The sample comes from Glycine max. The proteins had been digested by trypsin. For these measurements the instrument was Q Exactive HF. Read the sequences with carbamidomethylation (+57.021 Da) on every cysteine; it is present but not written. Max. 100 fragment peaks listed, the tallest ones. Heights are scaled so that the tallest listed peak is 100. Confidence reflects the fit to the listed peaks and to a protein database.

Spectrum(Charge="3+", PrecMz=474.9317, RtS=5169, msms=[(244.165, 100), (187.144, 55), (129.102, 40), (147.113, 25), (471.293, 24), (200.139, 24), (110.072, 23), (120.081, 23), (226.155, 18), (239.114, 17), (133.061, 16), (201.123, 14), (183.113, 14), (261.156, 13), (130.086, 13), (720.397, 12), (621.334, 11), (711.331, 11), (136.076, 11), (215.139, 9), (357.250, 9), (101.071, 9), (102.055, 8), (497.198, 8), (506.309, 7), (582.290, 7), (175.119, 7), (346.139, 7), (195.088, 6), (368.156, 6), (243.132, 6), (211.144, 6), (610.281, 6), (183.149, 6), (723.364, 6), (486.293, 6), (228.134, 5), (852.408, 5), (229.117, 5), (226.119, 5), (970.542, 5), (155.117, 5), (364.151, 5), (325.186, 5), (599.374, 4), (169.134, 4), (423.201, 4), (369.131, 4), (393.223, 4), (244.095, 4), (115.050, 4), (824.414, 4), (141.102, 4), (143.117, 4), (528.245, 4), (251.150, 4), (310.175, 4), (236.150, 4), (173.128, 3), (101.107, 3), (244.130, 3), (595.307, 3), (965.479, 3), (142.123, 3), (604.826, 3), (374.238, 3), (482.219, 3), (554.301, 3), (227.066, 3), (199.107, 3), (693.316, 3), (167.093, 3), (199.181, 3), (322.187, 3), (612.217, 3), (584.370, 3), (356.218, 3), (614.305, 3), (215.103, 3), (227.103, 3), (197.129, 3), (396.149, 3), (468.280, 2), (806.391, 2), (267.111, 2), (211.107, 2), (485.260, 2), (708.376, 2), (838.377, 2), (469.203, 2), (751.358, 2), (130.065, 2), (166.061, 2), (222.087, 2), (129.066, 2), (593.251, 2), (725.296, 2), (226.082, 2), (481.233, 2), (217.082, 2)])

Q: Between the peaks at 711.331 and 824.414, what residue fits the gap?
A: The observed gap, 113.083, agrees with the residue mass of leucine or isoleucine (L/I), 113.084.

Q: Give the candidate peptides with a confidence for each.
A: TLTHEEILEIPK (almost certain, 99%)

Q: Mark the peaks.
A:
mz,ion
101.107,imm(K)
102.055,imm(E)
110.072,imm(H)
129.102,y1-H2O+
130.086,y1-NH3+
147.113,y1+
187.144,a2+
197.129,b2-H2O+
215.139,b2+
226.155,y2-H2O+
244.165,y2+
356.218,EIL internal
357.250,y3+
368.156,THE internal
396.149,HEE internal
468.280,y4-H2O+
485.260,EEIL internal
486.293,y4+
497.198,THEE internal
554.301,y9++
582.290,b5+
599.374,y5+
604.826,y10++
693.316,b6-H2O+
711.331,b6+
806.391,b7-H2O+
824.414,b7+
970.542,y8+

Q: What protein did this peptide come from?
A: Uncharacterized protein (LOC100805621, I1K6N2), residues 205 to 216; it is shared, with other genes numbering 2.